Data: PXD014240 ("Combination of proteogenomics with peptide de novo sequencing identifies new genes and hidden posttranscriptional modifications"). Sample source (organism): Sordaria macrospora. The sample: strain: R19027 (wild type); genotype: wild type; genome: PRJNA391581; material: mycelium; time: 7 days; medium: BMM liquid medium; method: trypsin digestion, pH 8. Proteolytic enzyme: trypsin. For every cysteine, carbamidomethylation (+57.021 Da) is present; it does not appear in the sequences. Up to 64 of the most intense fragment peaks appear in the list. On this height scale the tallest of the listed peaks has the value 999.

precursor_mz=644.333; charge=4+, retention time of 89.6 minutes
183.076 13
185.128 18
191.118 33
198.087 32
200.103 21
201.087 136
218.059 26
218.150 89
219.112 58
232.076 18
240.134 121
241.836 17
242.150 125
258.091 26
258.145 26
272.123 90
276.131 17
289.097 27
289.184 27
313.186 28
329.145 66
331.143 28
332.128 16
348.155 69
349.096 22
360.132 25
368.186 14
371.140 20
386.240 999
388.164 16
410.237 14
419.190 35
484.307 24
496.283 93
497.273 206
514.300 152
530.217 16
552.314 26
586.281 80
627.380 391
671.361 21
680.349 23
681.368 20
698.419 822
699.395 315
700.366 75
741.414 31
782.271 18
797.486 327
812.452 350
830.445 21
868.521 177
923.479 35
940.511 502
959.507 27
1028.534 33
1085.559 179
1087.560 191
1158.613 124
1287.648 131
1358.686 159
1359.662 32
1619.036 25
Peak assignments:
386.240,y4
698.419,y7
940.511,b9
627.380,y6
812.452,b8
797.486,y8
497.273,y5-17
1087.560,b10
1085.559,y11
868.521,y9
1358.686,b13
514.300,y5
201.087,int. AE
1287.648,b12
242.150,int. LQ
1158.613,b11
240.134,int. PAA
272.123,int. AEA
218.150,y2
586.281,b6
348.155,int. FAE
329.145,b4
219.112,int. FA
923.479,b9-17
419.190,int. FAEA
191.118,int. FA-28
331.143,int. CAV
313.186,int. ALQ
289.097,int. GCA
289.184,y3
258.145,int. EK
218.059,int. GC
349.096,int. MGC
200.103,b3
681.368,b7-18
185.128,int. AL
232.076,int. CA
276.131,int. QF
332.128,int. EAM
388.164,int. GCAV
410.237,int. ALQP
183.076,int. AE-18
Possible identities: {"AGAEKELLQFAEAMGCAVALQPAAK": 0.99}
Modified residues: only the fixed ones
Molecular formula: C112H184N30O35S2
Theoretical neutral mass: 2573.2982 Da
Bond coverage: 18 of 24
From protein: Pyruvate decarboxylase (SMACR_03633, A0A8S9A2M8)
Taxon: Sordaria macrospora
Order not shown by the fragments: A1-A3, K5-E6, G15-C16, A24-K25